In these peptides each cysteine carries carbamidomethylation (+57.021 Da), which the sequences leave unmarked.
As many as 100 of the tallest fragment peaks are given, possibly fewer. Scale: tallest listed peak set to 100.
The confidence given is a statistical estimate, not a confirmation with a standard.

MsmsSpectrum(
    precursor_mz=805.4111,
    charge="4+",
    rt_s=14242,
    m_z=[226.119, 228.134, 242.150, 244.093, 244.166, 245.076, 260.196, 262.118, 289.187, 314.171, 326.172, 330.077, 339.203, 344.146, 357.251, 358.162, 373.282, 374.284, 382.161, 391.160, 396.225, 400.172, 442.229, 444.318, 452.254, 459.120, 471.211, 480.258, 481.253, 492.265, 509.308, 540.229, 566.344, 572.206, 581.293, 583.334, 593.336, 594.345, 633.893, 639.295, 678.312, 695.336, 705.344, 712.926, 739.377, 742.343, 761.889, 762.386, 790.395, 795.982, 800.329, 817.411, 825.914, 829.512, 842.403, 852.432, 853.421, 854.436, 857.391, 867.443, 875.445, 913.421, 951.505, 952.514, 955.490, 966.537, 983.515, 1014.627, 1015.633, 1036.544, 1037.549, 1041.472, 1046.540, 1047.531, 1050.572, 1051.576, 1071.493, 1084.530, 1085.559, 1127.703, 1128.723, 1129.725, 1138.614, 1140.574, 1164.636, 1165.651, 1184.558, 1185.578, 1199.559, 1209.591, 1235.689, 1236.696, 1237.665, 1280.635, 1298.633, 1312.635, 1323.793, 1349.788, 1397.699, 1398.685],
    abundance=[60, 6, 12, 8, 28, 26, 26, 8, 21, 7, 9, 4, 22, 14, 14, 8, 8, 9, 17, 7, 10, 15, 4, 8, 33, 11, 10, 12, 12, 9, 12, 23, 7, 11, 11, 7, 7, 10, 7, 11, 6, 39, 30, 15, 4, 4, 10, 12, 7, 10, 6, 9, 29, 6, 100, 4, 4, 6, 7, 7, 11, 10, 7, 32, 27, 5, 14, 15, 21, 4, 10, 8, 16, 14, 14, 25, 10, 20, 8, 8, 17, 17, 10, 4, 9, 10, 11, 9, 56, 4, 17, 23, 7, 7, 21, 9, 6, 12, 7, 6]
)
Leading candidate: GLPQLGTLGAGNHYAEIQVVDEIFNEYAAK at M+1 (90%)
Modifications: none
Elemental formula: C145H221N37O46
Theoretical neutral mass: 3216.6091 Da
Backbone bonds with an ion: 13 of 29
Protein match: RNA-splicing ligase RtcB homolog (RTCB, Q9Y3I0)
Location: 215-244
Measured neutral mass: 3217.615 Da (M+1 peak)
Fragment assignments: y3 (289.187), y4 (452.254), y5 (581.293), y6 (695.336), y7 (842.403), y8 (955.490), y9 (1084.530), y10 (1199.559), y11 (1298.633), y12 (1397.699), b4 (396.225), b5 (509.308), b16(2+) (790.395), y6-NH3 (678.312), y15-H2O(2+) (875.445), b19-H2O(2+) (951.505), internal-LGA (242.150), internal-AEI (314.171), internal-LPQ (339.203), internal-VDE (344.146), internal-DEI (358.162), internal-FNE (391.160), internal-AEIQ (442.229)

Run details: Sample origin: Homo sapiens. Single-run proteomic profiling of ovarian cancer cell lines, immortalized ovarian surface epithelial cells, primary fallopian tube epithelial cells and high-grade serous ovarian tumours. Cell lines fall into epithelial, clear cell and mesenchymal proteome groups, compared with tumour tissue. Sample conditions: material: cell line; strain: OVCAR5. The protein sample was treated with trypsin for digestion. Note that fragmentation was by HCD.